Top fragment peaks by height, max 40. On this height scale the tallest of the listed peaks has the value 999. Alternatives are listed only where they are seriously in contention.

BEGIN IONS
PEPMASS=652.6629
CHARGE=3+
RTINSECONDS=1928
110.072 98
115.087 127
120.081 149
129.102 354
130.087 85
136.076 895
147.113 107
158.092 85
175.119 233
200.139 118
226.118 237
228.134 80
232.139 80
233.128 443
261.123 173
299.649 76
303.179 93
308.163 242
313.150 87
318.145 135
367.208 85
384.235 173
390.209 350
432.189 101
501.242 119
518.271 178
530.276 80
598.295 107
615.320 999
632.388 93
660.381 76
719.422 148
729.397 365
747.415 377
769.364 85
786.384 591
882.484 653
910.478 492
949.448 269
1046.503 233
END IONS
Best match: NIRYLSYPYGNPQSAGR (0.99)
Elemental formula: C87H130N26O26
Theoretical neutral mass: 1954.9650 Da
Precursor error: +1.0 ppm
Bond coverage: 13 of 16
Order taken from the database: N1-I2, Y4-L5, G10-N11
Fragment ions: [(175.119, "y1"), (232.139, "y2"), (303.179, "y3"), (390.209, "y4"), (518.271, "y5"), (615.320, "y6"), (308.163, "y6²⁺"), (786.384, "y8"), (949.448, "y9"), (1046.503, "y10"), (228.134, "b2"), (384.235, "b3"), (660.381, "b5"), (747.415, "b6"), (910.478, "b7"), (158.092, "y1-NH3"), (501.242, "y5-NH3"), (598.295, "y6-NH3"), (299.649, "y6-NH3²⁺"), (769.364, "y8-NH3"), (367.208, "b3-NH3"), (530.276, "b4-NH3"), (200.139, "a2"), (632.388, "a5"), (719.422, "a6"), (882.484, "a7"), (226.118, "internal-PQ"), (233.128, "internal-YP-CO"), (261.123, "internal-YP"), (313.150, "internal-PQS"), (318.145, "internal-PYG"), (432.189, "internal-PYGN"), (136.076, "imm. Y")]

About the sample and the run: The sample: run type: standard. Fragmentation: HCD. Source: synthetic peptides.